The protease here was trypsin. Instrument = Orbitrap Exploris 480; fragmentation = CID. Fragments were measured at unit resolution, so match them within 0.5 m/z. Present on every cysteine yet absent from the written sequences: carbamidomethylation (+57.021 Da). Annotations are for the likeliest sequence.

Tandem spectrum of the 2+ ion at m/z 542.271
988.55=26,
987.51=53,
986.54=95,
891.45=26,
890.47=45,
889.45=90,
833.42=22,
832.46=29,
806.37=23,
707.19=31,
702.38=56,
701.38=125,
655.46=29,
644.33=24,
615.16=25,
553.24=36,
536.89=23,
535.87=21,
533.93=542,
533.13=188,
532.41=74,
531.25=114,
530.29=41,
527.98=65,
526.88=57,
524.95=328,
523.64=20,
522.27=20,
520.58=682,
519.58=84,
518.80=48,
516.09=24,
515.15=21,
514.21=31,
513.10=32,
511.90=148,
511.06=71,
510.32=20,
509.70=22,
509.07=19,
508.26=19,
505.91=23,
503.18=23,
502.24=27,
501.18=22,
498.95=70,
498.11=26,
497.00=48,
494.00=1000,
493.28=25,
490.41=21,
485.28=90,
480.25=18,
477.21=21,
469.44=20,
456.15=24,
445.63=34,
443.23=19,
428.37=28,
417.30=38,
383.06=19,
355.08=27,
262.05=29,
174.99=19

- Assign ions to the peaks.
  417.30 [y3+]; 531.25 [y4+]; 644.33 [y5+]; 701.38 [y6+]; 832.46 [y7+]; 889.45 [y8+]; 986.54 [y9+]; 494.00 [y9++]; 553.24 [b6+]; 533.13 [precursor-H2O++]; 702.38 [y6+ M+1]; 890.47 [y8+ M+1]; 987.51 [y9+ M+1]

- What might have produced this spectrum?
  PPGMGLNQNR (0.99)

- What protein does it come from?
  Splicing factor, proline- and glutamine-rich (Sfpq, Q8VIJ6), residues 35 to 44.

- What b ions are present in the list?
  b6.

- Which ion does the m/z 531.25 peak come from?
  mz=531.25; ion=y4+; description=the last 4 residues (NQNR), charge 1+

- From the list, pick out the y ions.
  y3, y4, y5, y6, y7, y8 and y9.